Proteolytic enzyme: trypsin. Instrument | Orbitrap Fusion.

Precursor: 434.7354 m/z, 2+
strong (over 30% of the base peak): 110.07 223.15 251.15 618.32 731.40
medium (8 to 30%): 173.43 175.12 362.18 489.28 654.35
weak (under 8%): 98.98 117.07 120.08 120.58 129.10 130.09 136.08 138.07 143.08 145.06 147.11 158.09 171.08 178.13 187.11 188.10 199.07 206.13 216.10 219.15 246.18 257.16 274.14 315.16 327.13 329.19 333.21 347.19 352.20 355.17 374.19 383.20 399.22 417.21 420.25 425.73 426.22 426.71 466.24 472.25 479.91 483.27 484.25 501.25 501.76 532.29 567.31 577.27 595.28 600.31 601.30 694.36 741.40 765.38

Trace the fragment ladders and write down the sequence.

The precursor m/z of 434.7354 at charge 2+ translates to a neutral mass of 867.456 Da.

Start at 19.018 (water plus a proton) and follow the y series from the C-terminus:
y1 175.12: +156.10 = R
y(n) 489.28: +314.16 = a gap that could be K + W
y(n) 618.32: +129.04 = E
y(n) 731.40: +113.08 = L/I
Step from the final y ion to the whole peptide (MH+): 137.06 = H

With a proton (1.007) as the starting point, the b ladder from the N-terminus reads:
b2 251.15: +250.14 = a gap that could be H + L/I
b(n) 595.28: +344.13 = a stretch of undetermined residues
b(n) 694.36: +99.08 = V
Between the last b ion and the whole peptide (MH+ - H2O): 156.09 = R

Given the precursor mass, the b ion at 595.28 and the y ion at 489.28 break bonds that are 215.09 apart: a gap that could be N + T, or Q + S

Together the steps give HLE<215.09>VR, with each open stretch written as its mass. Each L may be isoleucine.

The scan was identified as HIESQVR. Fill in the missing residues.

SQ accounts for the 215.09 gap (calc. 215.091).
The whole peptide comes to 867.456 Da, against 867.456 measured.

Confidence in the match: 0.99
Labelled peaks:
618.32: y5
110.07: H immonium
223.15: a2
731.40: y6
251.15: b2
489.28: y4
175.12: y1
362.18: b3-H2O
600.31: y5-H2O
216.10: internal SQ
188.10: internal SQ-CO
158.09: y1-NH3
425.73: precursor-H2O^2+
601.30: y5-NH3
595.28: b5
257.16: y2-NH3
694.36: b6
472.25: y4-NH3
577.27: b5-H2O
315.16: internal SQV
352.20: a3